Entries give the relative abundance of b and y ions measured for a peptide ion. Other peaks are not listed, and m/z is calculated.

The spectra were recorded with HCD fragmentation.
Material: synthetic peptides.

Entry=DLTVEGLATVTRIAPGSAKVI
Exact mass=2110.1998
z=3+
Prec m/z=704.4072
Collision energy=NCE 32
m/e|INTENSITY %|Ion
132.102|7|y1
229.118|100|b2
231.170|14|y2
330.166|86|b3
336.208|11|y7++
359.265|20|y3
429.234|9|b4
430.302|4|y4
556.843|3|y11++
558.277|7|b5
574.356|3|y6
606.377|4|y12++
615.298|3|b6
628.846|2|b12++
656.901|11|y13++
671.409|55|y7
692.420|22|y14++
742.446|9|y8
748.962|8|y15++
777.472|56|y16++
841.460|1|b17++
841.994|65|y17++
855.530|4|y9
891.528|25|y18++
942.052|22|y19++
1112.679|9|y11
1211.747|3|y12
1312.795|3|y13
1383.832|2|y14
//

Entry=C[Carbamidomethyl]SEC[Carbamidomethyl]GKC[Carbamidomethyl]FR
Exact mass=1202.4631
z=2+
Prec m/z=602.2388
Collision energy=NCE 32
m/e|INTENSITY %|Ion
248.070|42|b2
377.113|36|b3
414.186|63|y6++
482.218|68|y3
522.224|43|y8++
667.334|75|y5
827.365|72|y6
956.408|100|y7
//

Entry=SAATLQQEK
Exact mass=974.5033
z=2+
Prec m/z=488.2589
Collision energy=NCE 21
m/e|INTENSITY %|Ion
159.076|75|b2
230.114|53|b3
331.161|15|b4
409.224|68|y7++
532.273|28|y4
645.357|55|y5
746.404|100|y6
817.441|85|y7
//

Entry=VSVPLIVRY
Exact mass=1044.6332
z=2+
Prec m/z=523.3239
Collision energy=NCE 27
m/e|INTENSITY %|Ion
182.081|1|y1
187.108|12|b2
286.176|2|b3
332.213|1|y5++
338.182|2|y2
380.739|100|y6++
383.229|1|b4
430.274|14|y7++
432.787|1|b8++
437.251|5|y3
496.313|1|b5
550.335|13|y4
663.419|8|y5
760.472|97|y6
859.540|6|y7
946.572|6|y8
//

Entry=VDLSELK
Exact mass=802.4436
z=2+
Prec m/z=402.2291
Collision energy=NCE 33
m/e|INTENSITY %|Ion
147.113|34|y1
215.103|32|b2
260.197|54|y2
389.239|12|y3
476.271|41|y4
589.356|65|y5
704.383|100|y6
//

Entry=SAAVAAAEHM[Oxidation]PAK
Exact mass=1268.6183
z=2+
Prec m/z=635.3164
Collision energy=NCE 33
m/e|INTENSITY %|Ion
147.113|5|y1
159.076|32|b2
218.150|2|y2
230.114|100|b3
315.203|17|y3
329.182|25|b4
364.673|1|y6++
400.219|11|b5
435.711|6|y8++
462.238|10|y4
471.229|18|y9++
478.219|1|b10++
520.763|14|y10++
542.293|2|b7
556.282|10|y11++
591.800|3|y12++
599.297|12|y5
671.336|1|b8
728.340|9|y6
799.377|20|y7
808.395|3|b9
870.414|29|y8
941.451|45|y9
955.430|4|b10
1040.519|8|y10
1111.556|3|y11
1123.520|1|b12
//